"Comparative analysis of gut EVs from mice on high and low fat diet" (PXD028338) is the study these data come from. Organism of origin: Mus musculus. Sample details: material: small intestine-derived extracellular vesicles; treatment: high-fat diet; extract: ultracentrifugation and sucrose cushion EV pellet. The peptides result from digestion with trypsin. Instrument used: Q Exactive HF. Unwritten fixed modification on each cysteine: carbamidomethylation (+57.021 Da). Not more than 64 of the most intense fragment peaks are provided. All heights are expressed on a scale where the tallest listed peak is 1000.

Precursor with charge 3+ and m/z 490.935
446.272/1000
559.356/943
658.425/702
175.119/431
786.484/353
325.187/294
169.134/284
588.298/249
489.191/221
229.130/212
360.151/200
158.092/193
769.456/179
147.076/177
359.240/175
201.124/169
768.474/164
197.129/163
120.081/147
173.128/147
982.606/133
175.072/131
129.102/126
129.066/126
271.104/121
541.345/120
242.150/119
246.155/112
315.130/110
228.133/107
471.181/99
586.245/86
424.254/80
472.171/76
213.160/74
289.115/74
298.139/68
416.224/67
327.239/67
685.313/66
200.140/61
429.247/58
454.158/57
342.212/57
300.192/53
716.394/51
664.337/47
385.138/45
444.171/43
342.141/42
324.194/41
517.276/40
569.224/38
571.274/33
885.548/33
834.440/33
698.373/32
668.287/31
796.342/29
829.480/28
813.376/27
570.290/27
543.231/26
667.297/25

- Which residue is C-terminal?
  Residue: arginine (R).

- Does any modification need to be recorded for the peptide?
  No modification to report.

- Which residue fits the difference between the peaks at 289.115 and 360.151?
  It works out to 71.036, which fits alanine (A) (residue mass 71.037).

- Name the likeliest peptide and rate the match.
  SSNAEPVQVLSIAR (prob. 0.99)

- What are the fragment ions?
  - a2+, 147.076
- y1-NH3+, 158.092
- PV-CO internal, 169.134
- LS-CO internal, 173.128
- b2+, 175.072
- y1+, 175.119
- PV internal, 197.129
- VQ-CO internal, 200.140
- LS internal, 201.124
- VL internal, 213.160
- VQ internal, 228.133
- y2-NH3+, 229.130
- y2+, 246.155
- b3-H2O+, 271.104
- b3+, 289.115
- AEP internal, 298.139
- VLS internal, 300.192
- NAE internal, 315.130
- PVQ internal, 325.187
- b4-H2O+, 342.141
- y3-NH3+, 342.212
- y3+, 359.240
- b4+, 360.151
- PVQV internal, 424.254
- y4-NH3+, 429.247
- y4+, 446.272
- b5-H2O+, 471.181
- b5-NH3+, 472.171
- b5+, 489.191
- y5-H2O+, 541.345
- y5+, 559.356
- b6-NH3+, 569.224
- b6+, 586.245
- y6+, 658.425
- b7-H2O+, 667.297
- b7-NH3+, 668.287
- b7+, 685.313
- y7-H2O+, 768.474
- y7-NH3+, 769.456
- y7+, 786.484
- b8-NH3+, 796.342
- b8+, 813.376
- y8+, 885.548
- y9+, 982.606

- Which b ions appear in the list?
  b2, b3, b4, b5, b6, b7 and b8.

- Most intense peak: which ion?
  m/z 446.272 corresponds to y4+, i.e. the last 4 residues (SIAR), charge 1+.